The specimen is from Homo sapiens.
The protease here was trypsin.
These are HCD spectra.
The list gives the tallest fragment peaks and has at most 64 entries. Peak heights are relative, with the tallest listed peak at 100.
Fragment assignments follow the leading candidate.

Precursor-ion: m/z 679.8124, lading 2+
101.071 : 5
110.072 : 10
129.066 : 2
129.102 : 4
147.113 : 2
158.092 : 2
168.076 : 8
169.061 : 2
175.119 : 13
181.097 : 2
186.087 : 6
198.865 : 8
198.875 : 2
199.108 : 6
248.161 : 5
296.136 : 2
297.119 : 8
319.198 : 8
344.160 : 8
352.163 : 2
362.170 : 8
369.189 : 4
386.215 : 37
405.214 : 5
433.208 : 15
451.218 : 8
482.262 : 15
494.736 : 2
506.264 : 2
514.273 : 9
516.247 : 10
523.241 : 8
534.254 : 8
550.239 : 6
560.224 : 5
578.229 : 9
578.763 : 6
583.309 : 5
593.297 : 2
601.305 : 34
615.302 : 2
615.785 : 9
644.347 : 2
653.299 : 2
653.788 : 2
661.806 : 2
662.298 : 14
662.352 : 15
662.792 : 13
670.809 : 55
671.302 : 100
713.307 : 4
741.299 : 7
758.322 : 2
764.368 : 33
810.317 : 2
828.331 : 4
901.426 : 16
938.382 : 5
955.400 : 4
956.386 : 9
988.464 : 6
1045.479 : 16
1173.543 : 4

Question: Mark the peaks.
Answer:
a1: 101.071
imm. H: 110.072
a2: 158.092
b2-H2O: 168.076
b2-NH3: 169.061
y1: 175.119
b2: 186.087
b3-H2O: 296.136
b3-NH3: 297.119
y3-NH3: 369.189
y3: 386.215
y7++: 451.218
y8++: 494.736
y4: 514.273
y9++: 523.241
b6-NH3: 578.229
y10-NH3++: 578.763
y5: 601.305
y11++: 615.785
precursor-H2O++: 670.809
precursor-NH3++: 671.302
b7-NH3: 741.299
b7: 758.322
y6: 764.368
b8-NH3: 828.331
y7: 901.426
b9-H2O: 955.400
b9-NH3: 956.386
y8: 988.464
y9: 1045.479
y10: 1173.543

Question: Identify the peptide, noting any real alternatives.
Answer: QGQGSHYSQPNR (99%)

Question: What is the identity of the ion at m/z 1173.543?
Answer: m/z 1173.543 is identified as y10, representing the last 10 residues (QGSHYSQPNR), charge 1+.

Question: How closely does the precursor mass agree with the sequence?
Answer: Calculated m/z 679.8134 implies an error of -1.5 ppm.